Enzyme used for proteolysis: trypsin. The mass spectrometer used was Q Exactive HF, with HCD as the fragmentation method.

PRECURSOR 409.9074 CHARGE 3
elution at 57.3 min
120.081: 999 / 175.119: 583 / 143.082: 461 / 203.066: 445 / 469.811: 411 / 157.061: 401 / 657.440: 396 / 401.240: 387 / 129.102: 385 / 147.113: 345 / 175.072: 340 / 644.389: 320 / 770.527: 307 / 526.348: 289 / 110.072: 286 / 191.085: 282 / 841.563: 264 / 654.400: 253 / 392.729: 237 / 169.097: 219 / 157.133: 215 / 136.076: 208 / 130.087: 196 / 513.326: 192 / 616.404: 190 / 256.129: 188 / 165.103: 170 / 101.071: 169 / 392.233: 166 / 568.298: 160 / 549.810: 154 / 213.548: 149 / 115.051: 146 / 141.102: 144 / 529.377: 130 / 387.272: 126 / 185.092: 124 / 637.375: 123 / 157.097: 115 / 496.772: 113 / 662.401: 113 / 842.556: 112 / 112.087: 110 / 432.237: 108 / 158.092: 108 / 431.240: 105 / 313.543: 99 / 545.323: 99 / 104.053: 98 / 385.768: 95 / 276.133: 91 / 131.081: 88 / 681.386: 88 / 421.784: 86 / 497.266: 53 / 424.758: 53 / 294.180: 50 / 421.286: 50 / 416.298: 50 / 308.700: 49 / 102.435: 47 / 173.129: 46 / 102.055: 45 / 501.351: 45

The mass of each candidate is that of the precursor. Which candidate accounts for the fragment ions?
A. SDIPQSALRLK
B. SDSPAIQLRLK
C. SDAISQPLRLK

Choose B, SDSPAIQLRLK. Matched b and y ions: 5 for A, 11 for B and 5 for C.

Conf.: near certain
Annotated peaks: 101.07 immonium Q | 112.09 immonium R-NH3 | 129.10 y(1)-H2O | 130.09 y(1)-NH3 | 147.11 y(1) | 175.07 a(2) | 203.07 b(2) | 256.13 internal SPA | 313.54 y(8) 3+ | 385.77 y(6) 2+ | 416.30 y(3) | 421.29 y(7) 2+ | 469.81 y(8) 2+ | 513.33 y(9) 2+ | 529.38 y(4) | 657.44 y(5) | 770.53 y(6) | 841.56 y(7)